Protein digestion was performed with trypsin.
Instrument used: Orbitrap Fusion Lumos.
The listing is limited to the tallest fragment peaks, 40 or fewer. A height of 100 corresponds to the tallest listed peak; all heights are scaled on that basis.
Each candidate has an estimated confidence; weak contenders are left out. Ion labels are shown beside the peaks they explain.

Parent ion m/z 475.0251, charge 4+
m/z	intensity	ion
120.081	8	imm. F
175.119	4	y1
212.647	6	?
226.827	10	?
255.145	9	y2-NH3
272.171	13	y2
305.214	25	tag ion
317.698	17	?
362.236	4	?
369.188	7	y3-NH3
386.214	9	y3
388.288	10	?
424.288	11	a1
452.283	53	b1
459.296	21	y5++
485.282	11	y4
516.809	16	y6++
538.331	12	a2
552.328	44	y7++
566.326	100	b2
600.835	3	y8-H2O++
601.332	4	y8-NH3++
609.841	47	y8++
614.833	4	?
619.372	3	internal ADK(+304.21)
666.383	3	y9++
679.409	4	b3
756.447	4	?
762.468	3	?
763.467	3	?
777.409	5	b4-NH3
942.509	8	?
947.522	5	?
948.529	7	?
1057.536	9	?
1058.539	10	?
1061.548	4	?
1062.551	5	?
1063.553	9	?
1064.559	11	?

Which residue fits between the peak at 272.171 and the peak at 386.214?
Peak-to-peak difference 114.043; matches asparagine (N), residue mass 114.043.

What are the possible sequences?
1. (+304.21)-FNIDADK(+304.21)VNPR (confidence 99%)

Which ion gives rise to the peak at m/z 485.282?
You are looking at y4 at m/z 485.282, which corresponds to the last 4 residues (VNPR), charge 1+.

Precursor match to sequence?
Calculated m/z 475.0251 implies an error of -0.1 ppm.

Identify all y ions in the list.
y1, y2, y3, y4, y5, y6, y7, y8 and y9.